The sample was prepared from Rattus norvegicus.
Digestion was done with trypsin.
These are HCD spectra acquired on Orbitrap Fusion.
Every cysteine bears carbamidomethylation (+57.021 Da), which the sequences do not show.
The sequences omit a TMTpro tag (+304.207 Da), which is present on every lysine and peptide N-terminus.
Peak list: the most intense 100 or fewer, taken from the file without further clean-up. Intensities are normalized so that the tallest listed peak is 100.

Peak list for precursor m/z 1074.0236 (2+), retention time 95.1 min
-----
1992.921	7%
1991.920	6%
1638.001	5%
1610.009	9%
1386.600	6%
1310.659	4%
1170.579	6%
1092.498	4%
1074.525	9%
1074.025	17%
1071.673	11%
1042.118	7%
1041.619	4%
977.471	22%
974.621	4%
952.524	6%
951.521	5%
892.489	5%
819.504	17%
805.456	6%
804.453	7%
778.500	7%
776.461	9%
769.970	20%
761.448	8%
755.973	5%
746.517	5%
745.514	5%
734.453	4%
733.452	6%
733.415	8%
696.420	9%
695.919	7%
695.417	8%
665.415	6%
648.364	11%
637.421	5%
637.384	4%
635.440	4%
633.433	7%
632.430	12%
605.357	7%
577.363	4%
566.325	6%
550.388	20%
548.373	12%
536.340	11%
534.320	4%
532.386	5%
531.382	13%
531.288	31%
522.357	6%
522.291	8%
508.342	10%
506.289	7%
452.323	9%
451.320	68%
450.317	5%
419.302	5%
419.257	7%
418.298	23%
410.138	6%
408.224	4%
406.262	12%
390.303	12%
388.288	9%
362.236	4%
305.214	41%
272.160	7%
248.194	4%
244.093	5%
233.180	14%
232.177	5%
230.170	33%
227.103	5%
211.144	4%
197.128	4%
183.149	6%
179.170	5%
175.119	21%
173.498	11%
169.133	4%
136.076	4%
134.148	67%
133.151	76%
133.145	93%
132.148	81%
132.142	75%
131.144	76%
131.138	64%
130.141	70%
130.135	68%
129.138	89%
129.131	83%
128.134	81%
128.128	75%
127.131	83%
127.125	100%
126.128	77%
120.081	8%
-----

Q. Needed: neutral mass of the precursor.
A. 2146.033 Da, i.e. (m/z − 1.00728) × 2.

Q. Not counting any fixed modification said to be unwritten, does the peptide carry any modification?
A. Negative.

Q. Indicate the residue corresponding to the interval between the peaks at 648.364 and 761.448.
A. For a gap of 113.084, the match is leucine or isoleucine (L/I), with residue mass 113.084.

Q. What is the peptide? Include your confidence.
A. TQNIMYDMISDLNER
Match confidence: near certain

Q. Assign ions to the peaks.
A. 175.119: y1, 531.288: y4, 977.471: y8, 1092.498: y9, 1386.600: y11, 406.262: b1, 534.320: b2, 648.364: b3, 761.448: b4, 892.489: b5, 1170.579: b7, 733.452: a4, 1074.025: p(2+), 136.076: Y immonium, 305.214: tag ion, 126.128: reporter ion, 127.125: reporter ion, 127.131: reporter ion, 128.128: reporter ion, 128.134: reporter ion, 129.131: reporter ion, 129.138: reporter ion, 130.135: reporter ion, 130.141: reporter ion, 131.138: reporter ion, 131.144: reporter ion, 132.142: reporter ion, 132.148: reporter ion, 133.145: reporter ion, 133.151: reporter ion, 134.148: reporter ion, 734.453: a4+i, 1074.525: p(2+)+i

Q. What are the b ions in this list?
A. b1, b2, b3, b4, b5 and b7.

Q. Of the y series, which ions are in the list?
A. y1, y4, y8, y9 and y11.

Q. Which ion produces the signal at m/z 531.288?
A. The peak at m/z 531.288 is y4: the last 4 residues (LNER), charge 1+.